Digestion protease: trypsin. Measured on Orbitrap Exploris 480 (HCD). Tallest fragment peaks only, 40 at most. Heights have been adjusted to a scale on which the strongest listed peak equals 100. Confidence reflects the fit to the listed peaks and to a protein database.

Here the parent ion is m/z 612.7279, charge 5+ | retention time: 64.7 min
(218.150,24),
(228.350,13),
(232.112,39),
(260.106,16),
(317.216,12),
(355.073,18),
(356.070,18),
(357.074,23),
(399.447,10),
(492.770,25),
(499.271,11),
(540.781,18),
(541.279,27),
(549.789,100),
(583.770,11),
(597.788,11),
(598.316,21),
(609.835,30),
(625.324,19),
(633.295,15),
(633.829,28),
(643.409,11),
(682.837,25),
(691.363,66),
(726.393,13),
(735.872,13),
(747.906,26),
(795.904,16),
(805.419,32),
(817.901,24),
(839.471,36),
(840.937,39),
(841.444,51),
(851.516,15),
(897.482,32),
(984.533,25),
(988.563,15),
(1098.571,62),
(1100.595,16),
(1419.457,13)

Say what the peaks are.
218.150 → y2
317.216 → y3
643.409 → y6
851.516 → y8
988.563 → y9
609.835 → y11²⁺
691.363 → y12²⁺
747.906 → y13²⁺
805.419 → y14²⁺
840.937 → y15²⁺
897.482 → y16²⁺
260.106 → b2
984.533 → b8
492.770 → b8²⁺
1098.571 → b9
549.789 → b9²⁺
598.316 → b10²⁺
633.829 → b11²⁺
1100.595 → y10-NH3
540.781 → b9-H2O²⁺
541.279 → b9-NH3²⁺
625.324 → b11-NH3²⁺
232.112 → a2
841.444 → y15²⁺+i

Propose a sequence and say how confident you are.
C(cam)VILRNIDNPAIADIYTEHAHQVVVAK - 99%

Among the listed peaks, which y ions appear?
y2, y3, y6, y8, y9, y11, y12, y13, y14, y15 and y16.

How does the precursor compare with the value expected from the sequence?
The m/z should be 612.7277 in theory, so the error is +0.3 ppm.

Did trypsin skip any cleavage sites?
The peptide has 1, after R5.